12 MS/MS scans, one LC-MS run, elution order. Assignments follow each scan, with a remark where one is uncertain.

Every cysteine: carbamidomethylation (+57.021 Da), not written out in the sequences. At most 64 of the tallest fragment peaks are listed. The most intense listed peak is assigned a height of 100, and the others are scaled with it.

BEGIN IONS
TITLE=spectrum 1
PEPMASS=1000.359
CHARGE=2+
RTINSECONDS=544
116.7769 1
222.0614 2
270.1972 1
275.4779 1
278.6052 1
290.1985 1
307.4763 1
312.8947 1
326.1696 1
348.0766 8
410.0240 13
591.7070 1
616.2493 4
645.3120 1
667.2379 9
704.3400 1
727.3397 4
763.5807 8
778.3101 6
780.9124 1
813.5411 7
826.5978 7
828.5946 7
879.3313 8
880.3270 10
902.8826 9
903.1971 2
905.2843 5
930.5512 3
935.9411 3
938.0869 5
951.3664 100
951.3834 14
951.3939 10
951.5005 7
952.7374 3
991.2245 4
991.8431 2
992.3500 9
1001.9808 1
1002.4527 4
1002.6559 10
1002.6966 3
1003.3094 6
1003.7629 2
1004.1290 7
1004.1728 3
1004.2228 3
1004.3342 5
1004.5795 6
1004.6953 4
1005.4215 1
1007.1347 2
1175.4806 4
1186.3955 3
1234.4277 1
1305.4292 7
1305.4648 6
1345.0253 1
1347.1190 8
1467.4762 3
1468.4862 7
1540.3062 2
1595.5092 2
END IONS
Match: not identified

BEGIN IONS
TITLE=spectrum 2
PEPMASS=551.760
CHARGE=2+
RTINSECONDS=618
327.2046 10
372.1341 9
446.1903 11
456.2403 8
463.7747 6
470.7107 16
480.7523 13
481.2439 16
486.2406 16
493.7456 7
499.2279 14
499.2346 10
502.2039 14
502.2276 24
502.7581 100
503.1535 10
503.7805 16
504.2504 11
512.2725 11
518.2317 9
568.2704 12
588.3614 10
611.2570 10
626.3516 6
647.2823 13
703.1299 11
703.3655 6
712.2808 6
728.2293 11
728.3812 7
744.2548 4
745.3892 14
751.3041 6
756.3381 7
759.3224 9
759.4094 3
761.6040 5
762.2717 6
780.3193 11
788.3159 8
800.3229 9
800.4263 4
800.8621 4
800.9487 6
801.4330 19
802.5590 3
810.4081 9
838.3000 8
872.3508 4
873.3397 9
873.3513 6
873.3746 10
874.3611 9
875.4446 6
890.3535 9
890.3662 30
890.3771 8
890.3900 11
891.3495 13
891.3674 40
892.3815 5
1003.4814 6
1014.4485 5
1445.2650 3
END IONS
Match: no reliable match

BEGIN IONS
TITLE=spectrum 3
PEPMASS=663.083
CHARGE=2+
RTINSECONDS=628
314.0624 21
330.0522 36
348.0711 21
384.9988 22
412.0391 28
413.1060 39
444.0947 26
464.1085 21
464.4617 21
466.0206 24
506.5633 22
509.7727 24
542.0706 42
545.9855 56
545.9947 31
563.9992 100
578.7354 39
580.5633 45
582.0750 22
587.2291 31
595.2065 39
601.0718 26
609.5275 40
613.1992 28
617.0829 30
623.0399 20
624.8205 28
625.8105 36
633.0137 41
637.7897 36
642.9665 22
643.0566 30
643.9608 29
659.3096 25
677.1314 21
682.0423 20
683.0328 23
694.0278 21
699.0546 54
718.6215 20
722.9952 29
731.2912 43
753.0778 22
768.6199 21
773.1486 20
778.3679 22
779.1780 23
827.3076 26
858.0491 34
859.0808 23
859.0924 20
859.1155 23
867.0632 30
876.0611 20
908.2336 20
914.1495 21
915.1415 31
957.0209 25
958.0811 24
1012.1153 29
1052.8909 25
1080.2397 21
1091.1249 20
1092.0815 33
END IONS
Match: unassigned

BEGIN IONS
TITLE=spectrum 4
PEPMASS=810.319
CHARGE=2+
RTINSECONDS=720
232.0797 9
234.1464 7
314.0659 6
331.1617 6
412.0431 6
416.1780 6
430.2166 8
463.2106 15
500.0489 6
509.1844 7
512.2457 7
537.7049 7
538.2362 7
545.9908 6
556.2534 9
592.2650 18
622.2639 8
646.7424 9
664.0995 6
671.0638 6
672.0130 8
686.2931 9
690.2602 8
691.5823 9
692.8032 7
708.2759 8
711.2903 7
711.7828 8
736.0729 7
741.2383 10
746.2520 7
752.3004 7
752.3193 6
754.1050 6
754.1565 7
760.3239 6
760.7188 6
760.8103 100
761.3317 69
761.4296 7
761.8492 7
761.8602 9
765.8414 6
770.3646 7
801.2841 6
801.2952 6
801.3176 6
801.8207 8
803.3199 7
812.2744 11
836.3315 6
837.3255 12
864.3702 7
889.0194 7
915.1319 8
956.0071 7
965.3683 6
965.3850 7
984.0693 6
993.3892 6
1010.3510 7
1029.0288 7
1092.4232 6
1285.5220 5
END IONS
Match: no peptide assigned

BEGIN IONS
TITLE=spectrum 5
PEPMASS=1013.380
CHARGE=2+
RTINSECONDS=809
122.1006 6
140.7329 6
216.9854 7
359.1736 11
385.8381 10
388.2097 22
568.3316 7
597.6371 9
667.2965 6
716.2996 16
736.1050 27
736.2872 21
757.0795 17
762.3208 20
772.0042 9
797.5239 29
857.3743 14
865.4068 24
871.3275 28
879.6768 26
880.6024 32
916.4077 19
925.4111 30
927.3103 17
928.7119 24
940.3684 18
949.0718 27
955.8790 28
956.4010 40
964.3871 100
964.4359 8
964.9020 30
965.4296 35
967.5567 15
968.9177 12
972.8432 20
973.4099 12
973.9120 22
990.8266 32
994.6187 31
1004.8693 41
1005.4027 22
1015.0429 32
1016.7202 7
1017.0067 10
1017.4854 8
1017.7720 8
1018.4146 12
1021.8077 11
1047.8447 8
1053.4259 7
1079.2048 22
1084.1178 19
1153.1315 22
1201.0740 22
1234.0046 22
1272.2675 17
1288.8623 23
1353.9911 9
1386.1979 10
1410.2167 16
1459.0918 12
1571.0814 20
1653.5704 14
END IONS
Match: unidentified

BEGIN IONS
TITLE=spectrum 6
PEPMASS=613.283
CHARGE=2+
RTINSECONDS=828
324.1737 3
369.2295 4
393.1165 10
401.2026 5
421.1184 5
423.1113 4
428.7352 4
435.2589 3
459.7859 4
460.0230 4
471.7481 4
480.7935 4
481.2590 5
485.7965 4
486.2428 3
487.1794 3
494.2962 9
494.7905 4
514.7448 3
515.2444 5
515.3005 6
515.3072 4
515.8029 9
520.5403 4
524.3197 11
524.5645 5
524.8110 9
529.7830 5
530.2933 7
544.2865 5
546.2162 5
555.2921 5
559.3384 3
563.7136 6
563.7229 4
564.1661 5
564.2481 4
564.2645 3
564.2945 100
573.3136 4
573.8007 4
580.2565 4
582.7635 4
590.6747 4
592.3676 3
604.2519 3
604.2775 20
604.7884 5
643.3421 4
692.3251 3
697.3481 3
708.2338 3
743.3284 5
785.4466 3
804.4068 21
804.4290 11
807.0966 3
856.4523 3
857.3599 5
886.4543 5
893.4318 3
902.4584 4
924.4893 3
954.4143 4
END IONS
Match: S[+79.9663]PLRRS[+79.9663]PPR
Confidence: 0.60
Peak labels:
y3: 369.2295
y8-98(2+): 480.7935
y7(2+): 481.2590
y8(2+): 529.7830
p-98(2+): 564.2945
b5-98: 592.3676
p-18(2+): 604.2775
y5: 692.3251
b6: 857.3599
b7: 954.4143

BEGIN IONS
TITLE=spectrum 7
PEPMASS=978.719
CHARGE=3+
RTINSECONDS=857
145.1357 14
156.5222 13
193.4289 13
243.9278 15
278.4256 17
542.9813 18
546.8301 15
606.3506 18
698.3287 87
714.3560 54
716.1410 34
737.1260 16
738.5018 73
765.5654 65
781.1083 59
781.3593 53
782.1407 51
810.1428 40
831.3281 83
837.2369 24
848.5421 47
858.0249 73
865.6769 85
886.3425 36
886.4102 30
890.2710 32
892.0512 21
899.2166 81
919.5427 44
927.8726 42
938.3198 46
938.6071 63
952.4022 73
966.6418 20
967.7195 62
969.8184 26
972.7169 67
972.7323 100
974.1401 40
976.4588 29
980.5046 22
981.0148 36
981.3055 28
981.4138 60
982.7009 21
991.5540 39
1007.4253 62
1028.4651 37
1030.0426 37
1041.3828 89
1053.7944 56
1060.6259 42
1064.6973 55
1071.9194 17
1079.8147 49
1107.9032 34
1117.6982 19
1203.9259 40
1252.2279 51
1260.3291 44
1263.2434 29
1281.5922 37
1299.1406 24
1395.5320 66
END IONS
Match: none found

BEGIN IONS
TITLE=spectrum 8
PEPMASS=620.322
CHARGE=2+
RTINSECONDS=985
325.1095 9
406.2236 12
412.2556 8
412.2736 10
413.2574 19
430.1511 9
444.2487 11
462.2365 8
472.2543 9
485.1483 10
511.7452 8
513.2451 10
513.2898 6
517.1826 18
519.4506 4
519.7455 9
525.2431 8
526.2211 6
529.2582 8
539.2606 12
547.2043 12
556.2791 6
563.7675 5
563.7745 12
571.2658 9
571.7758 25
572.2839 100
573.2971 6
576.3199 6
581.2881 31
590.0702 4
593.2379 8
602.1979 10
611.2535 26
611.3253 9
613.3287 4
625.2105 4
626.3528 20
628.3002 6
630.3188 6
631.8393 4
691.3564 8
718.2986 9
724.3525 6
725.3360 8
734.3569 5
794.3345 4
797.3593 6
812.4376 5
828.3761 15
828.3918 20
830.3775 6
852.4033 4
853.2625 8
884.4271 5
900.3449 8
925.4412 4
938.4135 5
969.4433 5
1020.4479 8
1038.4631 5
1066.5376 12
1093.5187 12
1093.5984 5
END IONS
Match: RNEIDAEPPAK
Confidence: 0.65
Peak labels:
y4: 412.2556
b9(2+): 511.7452
p-18(2+): 611.3253
b5: 628.3002
b7: 828.3918
b8: 925.4412
b10: 1093.5187

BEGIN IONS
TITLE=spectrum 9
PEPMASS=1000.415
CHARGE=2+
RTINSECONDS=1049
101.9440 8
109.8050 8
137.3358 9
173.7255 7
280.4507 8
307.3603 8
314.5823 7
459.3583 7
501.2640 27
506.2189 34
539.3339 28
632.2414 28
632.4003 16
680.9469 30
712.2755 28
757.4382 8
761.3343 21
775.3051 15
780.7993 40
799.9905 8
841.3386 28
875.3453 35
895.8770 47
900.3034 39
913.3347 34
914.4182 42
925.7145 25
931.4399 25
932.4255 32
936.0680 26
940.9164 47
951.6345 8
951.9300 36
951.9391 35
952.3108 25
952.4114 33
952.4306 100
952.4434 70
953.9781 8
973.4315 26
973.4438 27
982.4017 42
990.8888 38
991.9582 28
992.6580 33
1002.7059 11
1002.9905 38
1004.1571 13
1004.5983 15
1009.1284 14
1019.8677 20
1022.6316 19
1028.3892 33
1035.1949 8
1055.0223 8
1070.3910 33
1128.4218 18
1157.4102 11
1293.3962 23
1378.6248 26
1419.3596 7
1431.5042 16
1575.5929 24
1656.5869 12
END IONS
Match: no peptide assigned

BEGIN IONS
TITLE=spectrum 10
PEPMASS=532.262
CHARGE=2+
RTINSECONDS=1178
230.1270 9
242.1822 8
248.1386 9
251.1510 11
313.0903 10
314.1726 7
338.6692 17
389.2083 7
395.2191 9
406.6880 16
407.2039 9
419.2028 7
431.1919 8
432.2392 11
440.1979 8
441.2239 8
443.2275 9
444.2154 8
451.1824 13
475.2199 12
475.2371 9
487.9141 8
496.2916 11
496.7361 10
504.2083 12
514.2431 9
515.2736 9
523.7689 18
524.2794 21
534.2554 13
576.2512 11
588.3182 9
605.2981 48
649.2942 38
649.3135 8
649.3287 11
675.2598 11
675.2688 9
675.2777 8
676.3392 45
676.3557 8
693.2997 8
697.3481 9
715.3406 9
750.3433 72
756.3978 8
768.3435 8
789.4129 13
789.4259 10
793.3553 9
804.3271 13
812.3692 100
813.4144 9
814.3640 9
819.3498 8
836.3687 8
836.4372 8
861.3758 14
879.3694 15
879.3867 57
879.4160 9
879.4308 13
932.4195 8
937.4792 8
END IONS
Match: ALETCGGDLK
Confidence: 0.90
Explained intensity: 26%
Bonds covered: 6 of 9
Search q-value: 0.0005
Peak labels:
b3: 314.1726
y8-18(2+): 431.1919
y4: 432.2392
y8(2+): 440.1979
y9(2+): 496.7361
int. LETC: 504.2083
y6: 649.2942
y7: 750.3433
b8: 804.3271
y8-18: 861.3758
y8: 879.3867

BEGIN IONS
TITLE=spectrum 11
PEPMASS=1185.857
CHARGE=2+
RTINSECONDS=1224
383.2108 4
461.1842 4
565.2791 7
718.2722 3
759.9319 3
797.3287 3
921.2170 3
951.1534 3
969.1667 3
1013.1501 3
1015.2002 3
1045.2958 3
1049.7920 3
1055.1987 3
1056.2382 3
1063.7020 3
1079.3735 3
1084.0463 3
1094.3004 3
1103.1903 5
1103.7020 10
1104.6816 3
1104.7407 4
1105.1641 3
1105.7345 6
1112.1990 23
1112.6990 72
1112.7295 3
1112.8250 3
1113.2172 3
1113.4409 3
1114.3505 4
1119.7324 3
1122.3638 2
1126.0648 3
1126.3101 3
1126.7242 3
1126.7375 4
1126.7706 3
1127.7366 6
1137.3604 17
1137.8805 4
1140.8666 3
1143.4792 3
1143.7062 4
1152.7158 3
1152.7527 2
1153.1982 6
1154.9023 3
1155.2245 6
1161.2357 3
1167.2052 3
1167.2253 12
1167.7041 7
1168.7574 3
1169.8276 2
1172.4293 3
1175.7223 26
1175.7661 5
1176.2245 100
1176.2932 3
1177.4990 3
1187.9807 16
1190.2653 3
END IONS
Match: no reliable match

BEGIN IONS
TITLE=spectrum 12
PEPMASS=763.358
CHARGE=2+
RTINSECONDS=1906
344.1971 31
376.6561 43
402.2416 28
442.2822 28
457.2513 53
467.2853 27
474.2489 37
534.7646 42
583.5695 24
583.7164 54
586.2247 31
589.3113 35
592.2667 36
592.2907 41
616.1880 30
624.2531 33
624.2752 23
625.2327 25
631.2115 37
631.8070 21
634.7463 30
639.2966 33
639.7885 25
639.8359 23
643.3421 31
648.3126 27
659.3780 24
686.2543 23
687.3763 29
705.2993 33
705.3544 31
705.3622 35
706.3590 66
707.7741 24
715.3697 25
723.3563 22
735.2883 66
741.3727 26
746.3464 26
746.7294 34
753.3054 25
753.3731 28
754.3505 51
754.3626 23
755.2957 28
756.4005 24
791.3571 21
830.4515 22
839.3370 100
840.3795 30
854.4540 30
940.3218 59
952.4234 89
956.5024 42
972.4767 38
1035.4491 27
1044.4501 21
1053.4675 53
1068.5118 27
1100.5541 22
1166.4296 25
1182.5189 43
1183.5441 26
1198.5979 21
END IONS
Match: EITEGDEVEVYSR
Confidence: 0.25
Not ruled out: VMIEEEMKEEMK - 0.10
Peak labels, taking the likeliest candidate:
p-18(2+): 754.3505
y9: 1053.4675
y10: 1182.5189

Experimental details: The sample was sourced from Homo sapiens. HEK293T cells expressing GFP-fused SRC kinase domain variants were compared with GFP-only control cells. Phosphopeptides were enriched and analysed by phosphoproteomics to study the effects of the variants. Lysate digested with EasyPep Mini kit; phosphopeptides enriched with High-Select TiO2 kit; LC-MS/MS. Sample conditions: strain: HEK293T; material: cell lysate; extract: TiO2 phosphopeptide enrichment. Proteins were proteolysed with trypsin.